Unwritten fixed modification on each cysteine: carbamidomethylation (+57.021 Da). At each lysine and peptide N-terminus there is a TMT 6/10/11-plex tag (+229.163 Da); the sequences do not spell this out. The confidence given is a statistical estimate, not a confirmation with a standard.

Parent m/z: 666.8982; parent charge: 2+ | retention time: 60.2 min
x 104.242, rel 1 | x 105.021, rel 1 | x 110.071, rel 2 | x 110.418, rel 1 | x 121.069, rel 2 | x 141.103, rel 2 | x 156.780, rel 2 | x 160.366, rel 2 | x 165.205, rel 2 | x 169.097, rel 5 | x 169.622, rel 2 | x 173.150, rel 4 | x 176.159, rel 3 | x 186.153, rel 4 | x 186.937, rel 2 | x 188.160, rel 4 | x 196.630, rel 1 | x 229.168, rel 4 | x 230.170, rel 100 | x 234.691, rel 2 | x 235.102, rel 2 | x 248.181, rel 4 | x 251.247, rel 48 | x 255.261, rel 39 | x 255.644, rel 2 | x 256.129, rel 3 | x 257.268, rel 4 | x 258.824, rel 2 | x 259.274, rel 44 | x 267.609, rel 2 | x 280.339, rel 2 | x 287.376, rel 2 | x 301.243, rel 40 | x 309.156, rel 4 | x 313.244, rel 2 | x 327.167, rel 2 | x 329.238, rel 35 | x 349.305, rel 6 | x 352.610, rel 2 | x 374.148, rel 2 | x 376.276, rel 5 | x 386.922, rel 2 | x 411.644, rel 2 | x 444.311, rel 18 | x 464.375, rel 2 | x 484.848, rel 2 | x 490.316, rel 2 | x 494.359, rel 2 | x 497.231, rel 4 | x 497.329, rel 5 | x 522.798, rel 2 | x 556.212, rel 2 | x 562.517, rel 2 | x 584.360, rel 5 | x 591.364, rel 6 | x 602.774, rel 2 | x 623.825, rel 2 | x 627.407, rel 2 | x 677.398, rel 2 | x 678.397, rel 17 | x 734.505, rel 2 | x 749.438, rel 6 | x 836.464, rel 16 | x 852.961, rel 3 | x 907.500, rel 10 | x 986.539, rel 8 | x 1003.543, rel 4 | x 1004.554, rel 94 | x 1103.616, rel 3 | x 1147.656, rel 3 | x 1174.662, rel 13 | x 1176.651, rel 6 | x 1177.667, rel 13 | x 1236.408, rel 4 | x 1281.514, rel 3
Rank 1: VPASASTNK
Assignment confidence: 99%
Mods: only the fixed ones | Elemental formula: C52[13C]8H103N13[15N]2O18 | Calculated mass: 1331.7815 Da | Precursor error: +0.3 ppm | Bonds covered: 8 of 8 | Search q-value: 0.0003 | Protein: Androglobin (MGAL_10B065436, A0A8B6EPP0) | Position in protein: 1466-1474 | Stretches of unproven order: none
Interpreted peaks: 230.17 is cleaved tag | 256.13 is int(PAS) | 301.24 is a1 | 327.17 is int(PASA) | 329.24 is b1 | 376.28 is y1 | 490.32 is y2 | 497.33 is b3 | 584.36 is b4 | 591.36 is y3 | 678.40 is y4 | 749.44 is y5 | 836.46 is y6 | 907.50 is y7 | 986.54 is y8-H2O | 1004.55 is y8

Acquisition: Sample: Mytilus galloprovincialis. Digestion enzyme: trypsin. Measurements were performed with LTQ Orbitrap Elite as the instrument.